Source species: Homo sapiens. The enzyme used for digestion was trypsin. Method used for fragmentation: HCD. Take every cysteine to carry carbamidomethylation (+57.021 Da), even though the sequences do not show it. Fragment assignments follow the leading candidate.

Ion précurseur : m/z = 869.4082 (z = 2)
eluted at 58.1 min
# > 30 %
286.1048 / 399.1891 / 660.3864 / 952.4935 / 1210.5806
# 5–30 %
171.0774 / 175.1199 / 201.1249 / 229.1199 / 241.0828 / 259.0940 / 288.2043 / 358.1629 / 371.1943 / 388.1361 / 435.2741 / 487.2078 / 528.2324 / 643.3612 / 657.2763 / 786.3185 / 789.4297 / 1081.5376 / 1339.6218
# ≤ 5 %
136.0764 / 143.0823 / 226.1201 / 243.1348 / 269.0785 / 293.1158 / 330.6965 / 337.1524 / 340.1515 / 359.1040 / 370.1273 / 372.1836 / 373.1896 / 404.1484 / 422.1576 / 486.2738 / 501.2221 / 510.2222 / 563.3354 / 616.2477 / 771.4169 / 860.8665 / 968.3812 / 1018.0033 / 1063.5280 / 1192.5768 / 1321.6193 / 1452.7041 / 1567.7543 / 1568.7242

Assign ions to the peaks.
136.0764 Y immonium | 143.0823 a1 | 171.0774 b1 | 175.1199 y1 | 201.1249 internal DL-CO | 226.1201 internal PQ | 229.1199 internal DL | 241.0828 internal EE-H2O | 243.1348 internal LE | 259.0940 internal EE | 269.0785 b2-NH3 | 286.1048 b2 | 288.2043 y2 | 293.1158 internal EY | 340.1515 internal DLE-H2O | 358.1629 internal DLE | 370.1273 internal EEE-H2O | 371.1943 a3 | 373.1896 internal PQF | 388.1361 internal EEE | 399.1891 b3 | 404.1484 internal EEY-H2O | 422.1576 internal EEY | 435.2741 y3 | 486.2738 internal PQFL | 487.2078 internal DLEE | 501.2221 internal LEEE | 510.2222 b4-H2O | 528.2324 b4 | 563.3354 y4 | 643.3612 y5-NH3 | 657.2763 b5 | 660.3864 y5 | 771.4169 y6-H2O | 786.3185 b6 | 789.4297 y6 | 952.4935 y7 | 1063.5280 y8-H2O | 1081.5376 y8 | 1192.5768 y9-H2O | 1210.5806 y9 | 1321.6193 y10-H2O | 1339.6218 y10 | 1452.7041 y11

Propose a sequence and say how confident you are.
1. [+42.0106]-QDLEEEYEPQFLR (prob. 99%)

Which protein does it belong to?
Syncoilin (SYNC, Q9H7C4), residues 337 to 349.

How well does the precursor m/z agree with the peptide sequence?
The calculated m/z equals 869.4019; accordingly, the error equals +7.2 ppm.

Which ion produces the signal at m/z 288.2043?
At m/z 288.2043: y2, corresponding to the last 2 residues (LR), charge 1+.